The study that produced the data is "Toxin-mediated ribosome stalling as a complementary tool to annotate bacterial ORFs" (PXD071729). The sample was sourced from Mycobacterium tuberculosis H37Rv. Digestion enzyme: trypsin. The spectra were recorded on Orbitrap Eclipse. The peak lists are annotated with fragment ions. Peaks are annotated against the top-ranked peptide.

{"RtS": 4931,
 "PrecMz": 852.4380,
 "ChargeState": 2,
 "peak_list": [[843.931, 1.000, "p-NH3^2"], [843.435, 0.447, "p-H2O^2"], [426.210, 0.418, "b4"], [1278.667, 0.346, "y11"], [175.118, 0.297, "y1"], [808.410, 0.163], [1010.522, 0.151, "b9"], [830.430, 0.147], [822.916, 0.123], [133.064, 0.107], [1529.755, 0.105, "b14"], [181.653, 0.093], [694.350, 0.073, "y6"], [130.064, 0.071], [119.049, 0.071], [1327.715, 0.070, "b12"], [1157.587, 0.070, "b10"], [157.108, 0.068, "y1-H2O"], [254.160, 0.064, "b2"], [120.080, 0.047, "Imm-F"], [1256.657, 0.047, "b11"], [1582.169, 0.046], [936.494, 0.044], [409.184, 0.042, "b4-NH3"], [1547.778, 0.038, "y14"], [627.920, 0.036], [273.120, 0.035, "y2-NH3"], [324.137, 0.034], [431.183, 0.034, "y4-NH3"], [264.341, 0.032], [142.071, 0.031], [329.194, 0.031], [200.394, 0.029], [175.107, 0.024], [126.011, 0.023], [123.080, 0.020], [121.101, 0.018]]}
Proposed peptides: {"RPGDLQTLEFVASDR": "99%"}
Formula: C73H118N22O25; Monoisotopic mass: 1702.8638 Da; Precursor mass error: -1.4 ppm; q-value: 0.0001; Measured neutral mass: 1702.861 Da